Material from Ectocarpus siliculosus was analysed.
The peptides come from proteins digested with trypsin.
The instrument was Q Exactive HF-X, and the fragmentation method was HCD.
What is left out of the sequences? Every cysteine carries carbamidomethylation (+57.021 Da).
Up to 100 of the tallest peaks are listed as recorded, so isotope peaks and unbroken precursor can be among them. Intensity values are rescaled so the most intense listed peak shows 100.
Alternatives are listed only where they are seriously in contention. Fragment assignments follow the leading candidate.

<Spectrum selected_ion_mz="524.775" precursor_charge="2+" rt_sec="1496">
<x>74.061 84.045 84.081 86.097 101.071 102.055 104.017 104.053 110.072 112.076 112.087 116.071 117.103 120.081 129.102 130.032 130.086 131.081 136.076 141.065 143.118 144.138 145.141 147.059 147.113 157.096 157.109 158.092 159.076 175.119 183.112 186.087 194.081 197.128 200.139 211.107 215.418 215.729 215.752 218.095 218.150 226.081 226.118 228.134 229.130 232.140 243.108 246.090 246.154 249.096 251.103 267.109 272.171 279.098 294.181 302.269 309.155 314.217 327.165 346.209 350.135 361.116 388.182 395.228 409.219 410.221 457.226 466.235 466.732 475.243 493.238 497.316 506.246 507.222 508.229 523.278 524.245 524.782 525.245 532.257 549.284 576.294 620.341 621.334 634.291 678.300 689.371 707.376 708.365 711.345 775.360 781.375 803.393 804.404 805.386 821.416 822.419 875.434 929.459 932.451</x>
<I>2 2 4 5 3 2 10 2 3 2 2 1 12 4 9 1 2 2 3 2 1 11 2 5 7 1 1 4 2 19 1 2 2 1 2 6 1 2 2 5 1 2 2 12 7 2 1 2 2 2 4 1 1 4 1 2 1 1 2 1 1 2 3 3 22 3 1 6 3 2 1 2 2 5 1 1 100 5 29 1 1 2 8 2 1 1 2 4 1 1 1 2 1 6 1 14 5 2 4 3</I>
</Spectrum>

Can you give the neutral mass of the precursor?
1047.535 Da; that is (m/z − 1.00728) times 2.

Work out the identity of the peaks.
147.113 y1 +K; 294.181 y2 +F; 395.228 y3 +T; 620.341 y5 +PQ; 707.376 y6 +S; 821.416 y7 +N; 475.243 y8^2 +Q; 228.134 b2 +VQ; 129.102 y1-H2O; 130.086 y1-NH3; 689.371 y6-H2O; 932.451 y8-NH3; 466.235 y8-H2O^2; 211.107 b2-NH3; 200.139 a2; 309.155 PQT-H2O internal; 327.165 PQT internal; 74.061 imm(T); 84.045 imm(Q-NH3); 84.081 imm(K-NH3); 101.071 imm(Q); 120.081 imm(F); 466.732 y8-H2O^2 iso1; 822.419 y7 iso1

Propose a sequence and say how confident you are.
VQNSPQTFK
P(correct): 99%